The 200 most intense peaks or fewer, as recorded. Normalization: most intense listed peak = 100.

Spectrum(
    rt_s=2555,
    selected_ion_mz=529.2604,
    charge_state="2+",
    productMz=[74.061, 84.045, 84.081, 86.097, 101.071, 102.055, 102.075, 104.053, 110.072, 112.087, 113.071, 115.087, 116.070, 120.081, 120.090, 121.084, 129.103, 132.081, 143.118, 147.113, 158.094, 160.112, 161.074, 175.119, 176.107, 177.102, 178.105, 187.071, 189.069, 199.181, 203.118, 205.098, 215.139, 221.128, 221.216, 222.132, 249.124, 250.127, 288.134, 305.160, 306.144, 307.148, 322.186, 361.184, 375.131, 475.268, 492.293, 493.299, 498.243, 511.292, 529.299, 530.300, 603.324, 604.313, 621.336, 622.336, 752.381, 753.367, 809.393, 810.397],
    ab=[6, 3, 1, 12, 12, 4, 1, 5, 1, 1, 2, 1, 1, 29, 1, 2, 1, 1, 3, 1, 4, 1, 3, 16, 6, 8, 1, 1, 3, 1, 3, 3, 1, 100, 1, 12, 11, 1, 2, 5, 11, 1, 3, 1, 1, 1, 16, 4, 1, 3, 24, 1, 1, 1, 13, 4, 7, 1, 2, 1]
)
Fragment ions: y1 +R 175.119 | y2 +F 322.186 | y4 +GL 492.293 | y5 +E 621.336 | y6 +M 752.381 | y7 +G 809.393 | b2 +TF 249.124 | b3 +G 306.144 | y1-NH3 158.094 | y2-NH3 305.160 | y4-NH3 475.268 | y5-H2O 603.324 | y5-NH3 604.313 | b3-H2O 288.134 | a1 74.061 | a2 221.128 | internal GM-CO 161.074 | internal FG-CO 177.102 | internal EG 187.071 | internal GM 189.069 | internal FG 205.098 | internal GMEG 375.131 | immonium E-H2O 84.045 | immonium L/I 86.097 | immonium E 102.055 | immonium M 104.053 | immonium R-NH3 112.087 | immonium F 120.081 | immonium F 13C 121.084 | internal FG-CO 13C 178.105 | a2 13C 222.132 | b2 13C 250.127 | b3 13C 307.148 | y4 13C 493.299 | y5 13C 622.336 | y7 13C 810.397
Proposed sequence: TFGMEGLFR
P(correct): 0.99
Formula: C48H72N12O13S | Error: -0.0 ppm | Measured neutral mass: 1056.506 Da | Stretches of unproven order: T1-F2, G6-L7

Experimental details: Sample organism: Salmonella enterica subsp. enterica serovar Cerro. Sample conditions: strain: Cerro 87; material: cell lysate pull-down; medium: LB; treatment: PT-modified DNA probe B12 pull-down. The proteins were cleaved with trypsin. Measurements were performed with Q Exactive as the instrument.